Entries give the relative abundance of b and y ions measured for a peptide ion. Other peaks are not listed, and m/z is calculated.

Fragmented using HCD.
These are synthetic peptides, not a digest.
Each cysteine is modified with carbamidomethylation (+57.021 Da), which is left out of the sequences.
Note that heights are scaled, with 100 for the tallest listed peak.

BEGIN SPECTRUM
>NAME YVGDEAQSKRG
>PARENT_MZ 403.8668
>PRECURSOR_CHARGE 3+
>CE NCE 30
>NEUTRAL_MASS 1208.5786
# mass;abundance;Ion
232.140;7;y2
263.139;8;b2
288.167;2;y5^2+
323.685;18;y6^2+
360.235;7;y3
388.206;27;y7^2+
445.720;20;y8^2+
447.267;45;y4
474.231;100;y9^2+
523.765;25;y10^2+
575.326;39;y5
646.363;37;y6
775.406;13;y7
890.433;3;y8
947.454;7;y9
END SPECTRUM

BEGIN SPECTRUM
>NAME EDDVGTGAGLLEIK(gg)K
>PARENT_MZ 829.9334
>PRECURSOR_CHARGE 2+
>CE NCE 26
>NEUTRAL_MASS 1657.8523
# mass;abundance;Ion
147.113;13;y1
245.077;4;b2
360.104;53;b3
389.251;33;y2
459.172;16;b4
502.335;22;y3
516.194;10;b5
521.816;1;y9^2+
572.340;5;y10^2+
600.851;15;y11^2+
617.241;13;b6
631.377;29;y4
650.385;16;y12^2+
674.263;4;b7
707.899;13;y13^2+
744.461;32;y5
745.300;12;b8
765.412;2;y14^2+
802.321;4;b9
857.545;12;y6
914.567;63;y7
915.405;6;b10
985.604;22;y8
1028.490;4;b11
1042.625;68;y9
1143.673;32;y10
1157.532;5;b12
1200.695;100;y11
1270.616;4;b13
1299.763;7;y12
1414.790;2;y13
1512.754;5;b14
END SPECTRUM

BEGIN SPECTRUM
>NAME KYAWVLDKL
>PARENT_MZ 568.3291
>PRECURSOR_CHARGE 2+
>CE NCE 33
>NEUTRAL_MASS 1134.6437
# mass;abundance;Ion
132.102;24;y1
260.197;100;y2
292.166;33;b2
363.203;33;b3
375.224;67;y3
488.308;71;y4
502.782;5;b8^2+
549.282;33;b4
587.376;48;y5
648.350;62;b5
761.434;43;b6
773.456;43;y6
844.493;90;y7
876.461;76;b7
1004.556;19;b8
1007.556;67;y8
END SPECTRUM

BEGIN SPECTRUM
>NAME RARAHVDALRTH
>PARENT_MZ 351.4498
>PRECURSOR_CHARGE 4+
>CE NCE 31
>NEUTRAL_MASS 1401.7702
# mass;abundance;Ion
156.077;52;y1
192.627;10;b3^2+
198.119;4;b5^3+
228.146;6;b2
257.124;10;y2
263.658;5;y4^2+
269.484;32;b7^3+
293.163;2;b8^3+
296.675;54;b5^2+
299.177;34;y5^2+
316.839;3;y8^3+
346.209;10;b6^2+
356.690;6;y6^2+
382.892;30;b10^3+
403.723;100;b7^2+
406.225;5;y7^2+
413.226;23;y3
416.574;10;b11^3+
439.241;26;b8^2+
455.284;2;b4
474.754;2;y8^2+
495.783;10;b9^2+
526.310;15;y4
597.347;16;y5
712.374;18;y6
811.442;3;y7
END SPECTRUM

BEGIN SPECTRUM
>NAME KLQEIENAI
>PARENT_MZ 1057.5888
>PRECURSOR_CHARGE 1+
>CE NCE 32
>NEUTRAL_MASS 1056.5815
# mass;abundance;Ion
242.186;10;b2
370.245;26;b3
499.287;54;b4
612.372;100;b5
741.414;79;b6
855.457;40;b7
926.494;92;b8
END SPECTRUM

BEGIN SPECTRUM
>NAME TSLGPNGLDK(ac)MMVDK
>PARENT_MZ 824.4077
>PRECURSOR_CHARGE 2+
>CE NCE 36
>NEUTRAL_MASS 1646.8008
# mass;abundance;Ion
147.113;62;y1
189.087;52;b2
262.140;100;y2
361.208;57;y3
456.245;8;b5
492.249;55;y4
623.289;43;y5
645.315;22;y11^2+
793.395;50;y6
855.421;6;b9
908.422;71;y7
1021.506;21;y8
1078.527;58;y9
1192.570;35;y10
1289.623;18;y11
1346.644;21;y12
END SPECTRUM

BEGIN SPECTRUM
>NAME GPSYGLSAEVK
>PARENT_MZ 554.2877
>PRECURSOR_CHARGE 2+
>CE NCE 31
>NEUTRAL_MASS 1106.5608
# mass;abundance;Ion
147.113;18;y1
155.081;37;b2
242.114;40;b3
246.181;21;y2
375.224;5;y3
405.177;5;b4
433.735;2;y8^2+
446.261;7;y4
525.777;19;y10^2+
533.293;29;y5
662.314;2;b7
703.398;100;y7
862.394;3;b9
866.462;47;y8
953.494;66;y9
END SPECTRUM

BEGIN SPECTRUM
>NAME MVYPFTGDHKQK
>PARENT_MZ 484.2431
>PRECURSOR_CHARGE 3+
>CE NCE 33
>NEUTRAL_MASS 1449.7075
# mass;abundance;Ion
147.113;38;y1
231.116;41;b2
270.666;4;y4^2+
275.171;10;y2
403.266;10;y3
407.214;4;y7^2+
480.749;16;y8^2+
491.232;4;b4
529.275;100;y9^2+
540.325;27;y4
610.807;25;y10^2+
712.374;24;y6
813.421;62;y7
960.490;46;y8
1057.542;23;y9
END SPECTRUM

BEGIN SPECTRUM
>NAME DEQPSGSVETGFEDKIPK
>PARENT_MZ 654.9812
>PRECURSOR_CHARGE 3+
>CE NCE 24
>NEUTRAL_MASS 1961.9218
# mass;abundance;Ion
244.166;5;y2
245.077;13;b2
373.135;13;b3
631.835;2;y11^2+
703.862;3;y13^2+
747.378;6;y14^2+
795.904;100;y15^2+
859.933;7;y16^2+
1163.594;1;y10
END SPECTRUM

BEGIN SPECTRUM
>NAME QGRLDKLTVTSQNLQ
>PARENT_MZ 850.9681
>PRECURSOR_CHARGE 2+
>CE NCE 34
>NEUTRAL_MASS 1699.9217
# mass;abundance;Ion
147.076;100;y1
260.160;43;y2
342.188;14;b3
374.203;13;y3
455.272;13;b4
506.301;8;b9^2+
556.825;10;b10^2+
570.299;84;b5
600.341;10;b11^2+
664.370;24;b12^2+
698.394;40;b6
721.392;38;b13^2+
777.934;16;b14^2+
786.939;11;y14^2+
811.478;30;b7
912.526;25;b8
1011.595;44;b9
1112.642;19;b10
1199.674;19;b11
1327.733;17;b12
END SPECTRUM

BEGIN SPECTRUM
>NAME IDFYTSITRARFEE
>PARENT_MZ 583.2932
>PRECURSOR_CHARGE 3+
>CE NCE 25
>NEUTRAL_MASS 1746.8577
# mass;abundance;Ion
229.118;33;b2
376.187;5;b3
511.275;1;y8^2+
554.791;5;y9^2+
605.315;29;y10^2+
686.846;36;y11^2+
760.381;100;y12^2+
817.894;73;y13^2+
END SPECTRUM